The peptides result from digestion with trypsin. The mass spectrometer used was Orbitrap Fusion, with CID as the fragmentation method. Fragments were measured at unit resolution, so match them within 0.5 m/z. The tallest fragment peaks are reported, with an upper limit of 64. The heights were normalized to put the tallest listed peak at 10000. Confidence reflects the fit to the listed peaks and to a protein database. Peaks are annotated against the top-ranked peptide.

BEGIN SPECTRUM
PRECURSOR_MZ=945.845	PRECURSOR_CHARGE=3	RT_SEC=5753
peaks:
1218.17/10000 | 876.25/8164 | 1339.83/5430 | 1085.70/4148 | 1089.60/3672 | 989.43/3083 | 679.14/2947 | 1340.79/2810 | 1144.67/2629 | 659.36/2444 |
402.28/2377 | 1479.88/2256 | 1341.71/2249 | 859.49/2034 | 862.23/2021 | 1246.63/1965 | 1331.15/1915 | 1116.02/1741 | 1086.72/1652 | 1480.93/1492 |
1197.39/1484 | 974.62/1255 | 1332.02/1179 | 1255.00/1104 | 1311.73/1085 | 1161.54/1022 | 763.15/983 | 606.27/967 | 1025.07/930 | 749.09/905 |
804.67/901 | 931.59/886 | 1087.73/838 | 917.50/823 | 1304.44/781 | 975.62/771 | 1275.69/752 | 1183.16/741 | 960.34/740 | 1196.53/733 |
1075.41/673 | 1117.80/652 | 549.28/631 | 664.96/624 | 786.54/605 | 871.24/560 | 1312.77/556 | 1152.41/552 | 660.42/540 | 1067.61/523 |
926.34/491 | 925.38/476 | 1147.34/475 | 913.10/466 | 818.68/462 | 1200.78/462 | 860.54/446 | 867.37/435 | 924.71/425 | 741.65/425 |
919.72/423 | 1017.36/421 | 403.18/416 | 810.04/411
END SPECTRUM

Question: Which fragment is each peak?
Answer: 402.28 (b2+), 403.18 (b2+ isotope), 549.28 (b3+), 606.27 (b4+), 659.36 (y6+), 660.42 (y6+ isotope), 679.14 (b11++), 763.15 (b13++), 786.54 (b6-H2O+), 818.68 (y15++), 859.49 (y8+), 860.54 (y8+ isotope), 876.25 (b15++), 917.50 (b7+), 924.71 (b16++), 931.59 (y17++), 960.34 (y18++), 974.62 (b8+), 975.62 (b8+ isotope), 989.43 (b17++), 1085.70 (y10+), 1086.72 (y10+ isotope), 1116.02 (y21++), 1117.80 (b20++), 1161.54 (b21++), 1200.78 (b10+), 1246.63 (b23++), 1311.73 (y12+), 1312.77 (y12+ isotope), 1331.15 (b24++), 1339.83 (b11-NH3+), 1340.79 (b11-NH3+ isotope), 1479.88 (y14+), 1480.93 (y14+ isotope)

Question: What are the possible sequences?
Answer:
1. (tmt)-GDFGPTLGLLRPAPEPEAEGSAVK(ac)R [secure, 99%]

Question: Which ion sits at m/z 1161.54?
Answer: Peak m/z 1161.54 -> b21++: the first 21 residues (GDFGPTLGLLRPAPEPEAEGS), charge 2+.

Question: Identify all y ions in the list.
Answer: y6, y8, y10, y12, y14, y15, y17, y18 and y21.